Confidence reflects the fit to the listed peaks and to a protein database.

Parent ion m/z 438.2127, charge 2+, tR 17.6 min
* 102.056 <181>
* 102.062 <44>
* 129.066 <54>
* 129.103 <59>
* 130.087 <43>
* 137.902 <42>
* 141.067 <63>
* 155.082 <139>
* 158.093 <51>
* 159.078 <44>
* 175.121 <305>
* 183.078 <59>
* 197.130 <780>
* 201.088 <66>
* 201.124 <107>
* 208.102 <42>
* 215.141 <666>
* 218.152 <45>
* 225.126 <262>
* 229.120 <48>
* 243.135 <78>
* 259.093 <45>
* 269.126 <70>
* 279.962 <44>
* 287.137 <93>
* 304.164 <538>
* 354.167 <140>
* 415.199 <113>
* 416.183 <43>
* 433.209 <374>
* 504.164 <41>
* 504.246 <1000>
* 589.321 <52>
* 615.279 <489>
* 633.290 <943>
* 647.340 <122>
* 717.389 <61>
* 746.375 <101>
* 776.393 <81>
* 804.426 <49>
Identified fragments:
y1	175.121
y2	304.164
y3	433.209
y4	504.246
y5	633.290
y6	746.375
b2	243.135
y1-NH3	158.093
y2-NH3	287.137
y3-H2O	415.199
y3-NH3	416.183
y5-H2O	615.279
b2-H2O	225.126
b3-H2O	354.167
a1	102.056
a2	215.141
internal-EA-H2O	183.078
internal-EA	201.088
internal-EE	259.093
Assignment: ELEAEER [0.99]
Mods: none
Monoisotopic mass: 874.4032 Da
Mass error: +8.7 ppm
Cleavages seen: 6 of 6
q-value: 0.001
Species: Homo sapiens
Order not fixed by the main ion series: none

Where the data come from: The sample was prepared from Homo sapiens. Digestion enzyme: trypsin. Instrument used: Orbitrap Fusion Lumos. Fragmentation used: HCD.